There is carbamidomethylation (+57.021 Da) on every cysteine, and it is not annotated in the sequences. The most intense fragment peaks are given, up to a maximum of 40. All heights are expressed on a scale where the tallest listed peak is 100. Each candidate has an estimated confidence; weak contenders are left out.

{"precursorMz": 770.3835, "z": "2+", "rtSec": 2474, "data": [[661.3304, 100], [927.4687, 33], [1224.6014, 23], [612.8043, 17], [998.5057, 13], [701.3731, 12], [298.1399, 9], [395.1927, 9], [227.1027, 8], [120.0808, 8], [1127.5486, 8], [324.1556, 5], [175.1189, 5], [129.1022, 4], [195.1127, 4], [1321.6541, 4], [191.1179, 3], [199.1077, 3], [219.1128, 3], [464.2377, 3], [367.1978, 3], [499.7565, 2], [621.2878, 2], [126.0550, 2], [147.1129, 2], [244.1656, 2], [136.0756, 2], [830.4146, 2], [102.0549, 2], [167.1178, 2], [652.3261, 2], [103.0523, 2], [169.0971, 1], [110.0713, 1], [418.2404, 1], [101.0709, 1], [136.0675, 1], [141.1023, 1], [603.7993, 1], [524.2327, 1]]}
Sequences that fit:
#1 FAPPEAPEPWSGVR (prob. 0.99)
PTMs: none
Theoretical neutral mass: 1538.7518 Da
Error: +0.4 ppm
Cleavages seen: 9 of 13
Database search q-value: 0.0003
Precursor neutral mass: 1538.752 Da
Order not fixed by the main ion series: F1-A2, P9-W10, S11-V13
Peak identities:
imm. E: 102.0549
imm. F: 120.0808
internal AP-CO: 141.1023
internal PP-CO: 167.1178
internal AP: 169.0971
y(1): 175.1189
a(2): 191.1179
internal PP: 195.1127
internal PE-CO: 199.1077
b(2): 219.1128
internal PE: 227.1027
internal PEA: 298.1399
internal PPE: 324.1556
internal APPE: 395.1927
y(4): 418.2404
y(8)^2: 464.2377
y(9)^2: 499.7565
internal PEAPE: 524.2327
y(11)-H2O^2: 603.7993
y(11)^2: 612.8043
internal PPEAPE: 621.2878
y(12)-H2O^2: 652.3261
y(12)^2: 661.3304
y(6): 701.3731
y(7): 830.4146
y(8): 927.4687
y(9): 998.5057
y(10): 1127.5486
y(11): 1224.6014
y(12): 1321.6541

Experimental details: The origin of the sample is Mus musculus. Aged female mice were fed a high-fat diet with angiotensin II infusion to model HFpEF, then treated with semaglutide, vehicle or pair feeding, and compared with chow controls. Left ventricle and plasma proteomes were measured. Recorded for this sample: material: blood plasma. Digestion of the proteins employed trypsin. Fragmentation technique: HCD.